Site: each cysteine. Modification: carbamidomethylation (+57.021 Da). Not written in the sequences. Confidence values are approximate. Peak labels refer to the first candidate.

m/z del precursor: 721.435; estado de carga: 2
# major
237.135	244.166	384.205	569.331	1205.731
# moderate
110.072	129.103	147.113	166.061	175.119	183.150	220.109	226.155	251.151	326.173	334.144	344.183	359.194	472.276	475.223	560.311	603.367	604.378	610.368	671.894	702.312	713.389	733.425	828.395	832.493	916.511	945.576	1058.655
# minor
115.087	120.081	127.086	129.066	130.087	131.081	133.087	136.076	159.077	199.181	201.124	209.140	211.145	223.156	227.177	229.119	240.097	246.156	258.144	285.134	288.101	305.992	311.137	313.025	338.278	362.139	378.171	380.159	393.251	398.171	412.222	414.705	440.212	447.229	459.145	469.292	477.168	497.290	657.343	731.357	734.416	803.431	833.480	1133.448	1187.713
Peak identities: 175.119 [y1 +R], 604.378 [y5], 733.425 [y6 +E], 832.493 [y7 +V], 945.576 [y8 +L], 1058.655 [y9 +I], 1205.731 [y10 +F], 603.367 [y10++], 671.894 [y11++ +H], 237.135 [b2 +VH], 384.205 [b3 +F], 497.290 [b4 +I], 610.368 [b5 +L], 1187.713 [y10-H2O], 209.140 [a2], 469.292 [a4], 110.072 [Imm-H], 120.081 [Imm-F]
Sequences that fit:
1. VHFILVEKVTTR [firm, 99%]
Mods: none; Theoretical neutral mass: 1440.8453 Da; Protein: tRNA:m(4)X modification enzyme TRM13 homolog (TRMT13, Q9NUP7); Residues: 210-221; Species: Homo sapiens; Order taken from the database: K8-T11

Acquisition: The biological source of the sample is Homo sapiens. Peptides were generated by digestion with trypsin. Fragmentation was carried out by HCD.